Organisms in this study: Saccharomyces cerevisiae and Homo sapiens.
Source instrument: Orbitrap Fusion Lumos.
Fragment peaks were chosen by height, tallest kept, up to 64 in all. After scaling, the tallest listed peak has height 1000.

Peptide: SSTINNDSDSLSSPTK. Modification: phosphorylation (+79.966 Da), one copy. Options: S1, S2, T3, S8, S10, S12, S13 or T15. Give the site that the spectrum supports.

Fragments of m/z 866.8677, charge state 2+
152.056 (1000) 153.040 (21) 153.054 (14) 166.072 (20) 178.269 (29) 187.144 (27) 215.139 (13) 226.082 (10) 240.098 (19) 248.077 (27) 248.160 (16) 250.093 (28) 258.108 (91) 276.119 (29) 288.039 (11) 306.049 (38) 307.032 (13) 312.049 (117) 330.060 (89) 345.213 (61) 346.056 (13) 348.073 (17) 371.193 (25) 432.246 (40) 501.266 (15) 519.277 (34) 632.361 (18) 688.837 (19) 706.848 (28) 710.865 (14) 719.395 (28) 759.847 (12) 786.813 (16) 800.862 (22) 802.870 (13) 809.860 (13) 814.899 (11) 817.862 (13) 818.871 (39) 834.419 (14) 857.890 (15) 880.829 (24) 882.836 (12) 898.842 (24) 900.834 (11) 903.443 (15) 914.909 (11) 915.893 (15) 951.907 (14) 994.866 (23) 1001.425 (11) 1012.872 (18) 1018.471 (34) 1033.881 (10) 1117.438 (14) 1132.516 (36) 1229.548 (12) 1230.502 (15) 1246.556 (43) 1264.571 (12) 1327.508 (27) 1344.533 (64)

Placement on S8 fits y7 at 719.395 and y8 at 834.419; placement on S10 does not. y5 at 519.277, y6 at 632.361 and y7 at 719.395 will fit S8 but will not fit S12. Judged by b3 at 276.119, y9 at 1001.425 and y12 at 1344.533, the fit is to S8 and not to T3. The site of modification is S8; the peptide is SSTINNDS(ph)DSLSSPTK.

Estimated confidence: 0.98
Peaks accounted for:
248.16 y2
258.11 b3-18
276.12 b3
345.21 y3
371.19 b4-18
432.25 y4
501.27 y5-18
519.28 y5
632.36 y6
719.40 y7
834.42 y8
903.44 y9-98
1001.43 y9
1018.47 y10-98
1132.52 y11-98
1246.56 y12-98
1327.51 y12-17
1344.53 y12